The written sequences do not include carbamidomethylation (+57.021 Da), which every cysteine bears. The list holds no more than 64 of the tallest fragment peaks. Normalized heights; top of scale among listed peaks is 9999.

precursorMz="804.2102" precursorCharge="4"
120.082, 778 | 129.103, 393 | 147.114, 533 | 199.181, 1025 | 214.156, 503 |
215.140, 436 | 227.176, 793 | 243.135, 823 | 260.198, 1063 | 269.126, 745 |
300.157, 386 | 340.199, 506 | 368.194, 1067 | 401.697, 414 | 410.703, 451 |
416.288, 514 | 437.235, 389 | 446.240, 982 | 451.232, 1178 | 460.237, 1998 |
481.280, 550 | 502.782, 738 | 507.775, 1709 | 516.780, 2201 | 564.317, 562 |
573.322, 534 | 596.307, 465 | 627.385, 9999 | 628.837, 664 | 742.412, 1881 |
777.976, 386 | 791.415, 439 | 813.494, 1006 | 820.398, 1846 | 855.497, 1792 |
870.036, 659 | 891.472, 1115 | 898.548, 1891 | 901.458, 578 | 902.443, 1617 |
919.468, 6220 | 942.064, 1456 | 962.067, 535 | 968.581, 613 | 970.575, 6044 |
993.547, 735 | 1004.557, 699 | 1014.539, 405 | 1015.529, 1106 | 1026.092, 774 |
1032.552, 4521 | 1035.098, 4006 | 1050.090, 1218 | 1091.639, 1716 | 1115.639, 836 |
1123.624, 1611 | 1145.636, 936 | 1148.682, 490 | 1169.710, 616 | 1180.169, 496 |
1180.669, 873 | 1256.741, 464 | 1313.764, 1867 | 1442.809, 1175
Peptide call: QISRDYGVLLEGSGLALRGLFIIDPNGVIK, 0.99
Elemental formula: C146H241N39O42; Monoisotopic mass: 3212.7921 Da; Explained intensity: 89%; Source protein: Thioredoxin-dependent peroxide reductase, mitochondrial (PRDX3, P30048); Measured neutral mass: 3212.812 Da
Assignments:
y1+	147.114
y2+	260.198
y4+	416.288
y6+	627.385
y7+	742.412
y8+	855.497
y9+	968.581
y14++	777.976
y15++	813.494
y16++	870.036
y17++	898.548
y18++	942.064
y19++	970.575
y20++	1035.098
y21++	1091.639
b7+	820.398
b7++	410.703
b8+	919.468
b8++	460.237
b9+	1032.552
b9++	516.780
b10+	1145.636
b10++	573.322
b19++	993.547
b20++	1050.090
b21++	1123.624
b22++	1180.169
y1-H2O+	129.103
y19-NH3++	962.067
y20-H2O++	1026.092
b7-H2O++	401.697
b8-H2O+	901.458
b8-NH3+	902.443
b8-H2O++	451.232
b9-H2O+	1014.539
b9-NH3+	1015.529
b9-H2O++	507.775
b10-H2O++	564.317
b11-H2O++	628.837
a2+	214.156
a8+	891.472
a9+	1004.557
int(LL-CO)	199.181
int(LE-CO)	215.140
int(LL)	227.176
int(LE)	243.135
int(PNG)	269.126
int(LEG)	300.157
int(PNGV)	368.194
int(PNGVI)	481.280
imm F	120.082
b22++ isotope	1180.669

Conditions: Sample source (organism): Homo sapiens. For digestion, trypsin was used. Precursor fragmentation: HCD.